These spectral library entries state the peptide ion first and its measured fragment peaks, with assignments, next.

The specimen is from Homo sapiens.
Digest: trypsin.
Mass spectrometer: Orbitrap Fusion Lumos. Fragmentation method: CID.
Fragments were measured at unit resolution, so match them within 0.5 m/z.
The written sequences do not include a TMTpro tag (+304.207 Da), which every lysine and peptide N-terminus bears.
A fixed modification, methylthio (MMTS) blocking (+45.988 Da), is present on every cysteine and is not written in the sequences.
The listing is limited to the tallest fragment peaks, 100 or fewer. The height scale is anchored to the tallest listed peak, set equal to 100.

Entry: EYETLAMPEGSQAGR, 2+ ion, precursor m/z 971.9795
434.23	22 (b_1)
435.08	4 (b_1 isotope)
451.25	2
466.41	3
518.11	3 (y_5)
530.93	2
569.26	3 (a_2)
575.25	23 (y_6)
576.20	5 (y_6 isotope)
588.21	2
594.24	5
597.22	6 (b_2)
691.37	3
704.20	4
726.27	35 (b_3)
727.23	3 (b_3 isotope)
741.38	5
742.39	2
767.28	3
783.48	7
784.26	10 (y_8-NH3)
801.38	100 (y_8)
802.40	19 (y_8 isotope)
809.35	8 (b_4-H2O)
827.34	29 (b_4)
828.34	4 (b_4 isotope)
855.07	8
880.33	2
881.31	4
908.40	4
912.47	3 (a_5)
922.49	16 (b_5-H2O)
923.41	4
932.37	40 (y_9)
933.26	8 (y_9 isotope)
936.34	2
937.37	4
938.74	4
939.50	5
940.44	41 (b_5)
941.48	6 (b_5 isotope)
949.98	31
950.65	12
953.44	3
954.43	7
955.77	4
956.93	3
962.31	3
963.08	39 (precursor-H2O(2+))
1003.45	56 (y_10)
1004.37	14 (y_10 isotope)
1011.51	84 (b_6)
1012.55	21 (b_6 isotope)
1058.35	3
1086.31	3
1095.42	2
1114.55	10 (a_7)
1116.53	22 (y_11)
1117.63	8 (y_11 isotope)
1130.70	3
1131.56	3
1142.54	88 (b_7)
1143.48	16 (b_7 isotope)
1145.58	5
1194.25	2
1217.63	37 (y_12)
1218.58	11 (y_12 isotope)
1238.54	2
1328.69	4 (y_13-H2O)
1346.61	20 (y_13)
1347.60	9 (y_13 isotope)
1368.62	22 (b_9)
1369.53	4 (b_9 isotope)
1377.69	3
1379.02	2
1380.11	4
1492.75	2
1509.64	32 (y_14)
1510.60	17 (y_14 isotope)
1638.64	9
1640.73	3 (b_12)
1641.92	2 (b_12 isotope)
1710.79	4
1711.87	3
1713.41	6
1753.59	2
1763.89	2
1764.65	2
1768.82	2 (b_14)
1770.61	5
1781.78	10
1782.78	22
1783.77	17
1784.73	17
1785.79	9
1786.79	9
1787.72	37
1788.86	39
1789.82	6
1810.79	4
Posterior probability: 99%

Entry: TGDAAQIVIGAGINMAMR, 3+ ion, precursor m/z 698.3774
306.16	23 (y_2)
307.14	4
360.59	4
377.19	6 (y_3)
378.23	2
424.81	8
451.29	1
467.34	2
481.45	44 (b_7(2+))
508.26	8 (y_4)
509.23	4
517.14	2 (y_10(2+))
518.02	2
522.01	2
524.37	2
530.98	100 (b_8(2+))
531.97	2
532.80	1
566.94	4 (y_11(2+))
587.33	34 (b_9(2+))
587.96	25
606.50	2
615.76	61 (b_10(2+))
616.38	41
617.11	2
622.22	26 (y_5)
623.31	8
624.22	2
633.32	1
649.34	3 (b_4)
650.66	1
651.55	69 (b_11(2+))
652.41	4
680.09	55 (b_12(2+))
680.97	5
682.16	2
686.63	1
687.40	3 (y_13(2+))
688.31	1
692.55	5
718.34	2
720.37	3 (b_5)
723.00	1
728.18	1
735.32	22 (y_6)
736.61	51 (b_13(2+))
737.36	7
774.35	1
775.29	2
776.19	2
792.32	45 (y_7)
793.37	23
794.36	4
846.54	1
847.34	1
848.42	9 (b_6)
849.44	4 (b_6 isotope)
859.18	41 (b_15(2+))
860.08	8
863.42	20 (y_8)
864.49	9 (y_8 isotope)
865.36	3
885.81	3
886.72	1
894.69	57 (b_16(2+))
895.47	8
903.40	3 (y_9-NH3)
904.33	2 (y_9-NH3 isotope)
920.41	36 (y_9)
921.41	26 (y_9 isotope)
922.41	4
960.24	13 (b_17(2+))
961.21	13
962.26	2
1033.49	14 (y_10)
1034.52	10 (y_10 isotope)
1035.40	1
1060.57	6 (b_8)
1061.57	6
1082.41	1
1132.49	5 (y_11)
1133.51	4 (y_11 isotope)
1173.57	5 (b_9)
1174.62	4 (b_9 isotope)
1301.70	2 (b_11)
1302.63	2 (b_11 isotope)
1358.79	1
Posterior probability: 99%